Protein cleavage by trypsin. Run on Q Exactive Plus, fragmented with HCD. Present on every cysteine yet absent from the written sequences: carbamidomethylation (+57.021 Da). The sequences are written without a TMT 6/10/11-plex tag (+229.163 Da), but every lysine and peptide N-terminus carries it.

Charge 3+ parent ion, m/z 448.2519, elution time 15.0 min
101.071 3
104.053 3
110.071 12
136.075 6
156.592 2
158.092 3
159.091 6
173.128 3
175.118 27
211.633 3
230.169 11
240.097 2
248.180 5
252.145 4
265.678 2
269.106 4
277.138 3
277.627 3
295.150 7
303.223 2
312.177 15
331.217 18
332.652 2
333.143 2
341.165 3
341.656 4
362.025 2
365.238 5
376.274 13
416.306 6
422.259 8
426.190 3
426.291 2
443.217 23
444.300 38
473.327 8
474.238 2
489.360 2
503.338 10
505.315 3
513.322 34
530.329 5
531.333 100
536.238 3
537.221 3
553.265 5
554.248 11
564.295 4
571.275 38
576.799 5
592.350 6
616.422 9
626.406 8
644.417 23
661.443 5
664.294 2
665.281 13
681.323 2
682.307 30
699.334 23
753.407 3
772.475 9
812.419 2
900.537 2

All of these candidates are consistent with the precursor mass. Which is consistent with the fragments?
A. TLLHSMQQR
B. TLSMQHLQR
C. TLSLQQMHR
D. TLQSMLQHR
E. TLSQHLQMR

C, peptide TLSLQQMHR. Count of matched b and y ions: 3 for A, 5 for B, 13 for C, 5 for D and 5 for E.

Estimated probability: 0.99
Ion assignments:
m/z 175.118: y1
m/z 312.177: y2
m/z 156.592: y2(2+)
m/z 443.217: y3
m/z 571.275: y4
m/z 699.334: y5
m/z 812.419: y6
m/z 331.217: b1
m/z 444.300: b2
m/z 531.333: b3
m/z 644.417: b4
m/z 772.475: b5
m/z 900.537: b6
m/z 158.092: y1-NH3
m/z 295.150: y2-NH3
m/z 426.190: y3-NH3
m/z 553.265: y4-H2O
m/z 554.248: y4-NH3
m/z 277.627: y4-NH3(2+)
m/z 682.307: y5-NH3
m/z 341.656: y5-NH3(2+)
m/z 426.291: b2-H2O
m/z 513.322: b3-H2O
m/z 626.406: b4-H2O
m/z 303.223: a1
m/z 416.306: a2
m/z 503.338: a3
m/z 616.422: a4
m/z 269.106: internal MH
m/z 101.071: immonium Q
m/z 104.053: immonium M
m/z 110.071: immonium H
m/z 230.169: tag ion